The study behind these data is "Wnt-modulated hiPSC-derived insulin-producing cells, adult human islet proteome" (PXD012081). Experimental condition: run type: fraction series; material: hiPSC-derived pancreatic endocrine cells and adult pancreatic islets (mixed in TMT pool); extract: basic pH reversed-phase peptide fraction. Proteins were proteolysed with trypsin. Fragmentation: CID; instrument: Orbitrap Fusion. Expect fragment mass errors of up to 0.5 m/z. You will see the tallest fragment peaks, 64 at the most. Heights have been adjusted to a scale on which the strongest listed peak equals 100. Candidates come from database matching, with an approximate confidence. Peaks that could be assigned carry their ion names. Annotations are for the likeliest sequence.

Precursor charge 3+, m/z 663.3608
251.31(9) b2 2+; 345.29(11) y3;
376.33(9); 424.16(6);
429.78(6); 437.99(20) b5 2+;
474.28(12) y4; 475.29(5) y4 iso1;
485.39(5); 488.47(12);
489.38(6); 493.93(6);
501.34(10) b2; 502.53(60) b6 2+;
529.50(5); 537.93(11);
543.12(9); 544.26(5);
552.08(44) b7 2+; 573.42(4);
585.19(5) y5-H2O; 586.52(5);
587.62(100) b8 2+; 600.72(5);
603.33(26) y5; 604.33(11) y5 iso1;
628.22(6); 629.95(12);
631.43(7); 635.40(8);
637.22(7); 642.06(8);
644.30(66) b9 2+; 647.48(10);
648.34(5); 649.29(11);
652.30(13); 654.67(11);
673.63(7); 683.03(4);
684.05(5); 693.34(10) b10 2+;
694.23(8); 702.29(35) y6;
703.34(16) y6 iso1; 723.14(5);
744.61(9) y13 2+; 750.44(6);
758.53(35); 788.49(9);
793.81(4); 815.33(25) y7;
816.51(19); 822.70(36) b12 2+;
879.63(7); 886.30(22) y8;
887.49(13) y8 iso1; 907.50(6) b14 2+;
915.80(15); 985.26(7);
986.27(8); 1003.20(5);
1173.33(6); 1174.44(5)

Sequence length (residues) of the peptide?
15 residues.

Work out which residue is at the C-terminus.
Arginine, i.e. R.

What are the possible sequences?
[TMT6plex]-RDFPEEVAIVEELGR, confident, 99%

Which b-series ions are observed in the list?
b2, b5, b6, b7, b8, b9, b10, b12 and b14.

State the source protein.
Pro-glucagon (GCG, P01275), residues 130 to 144.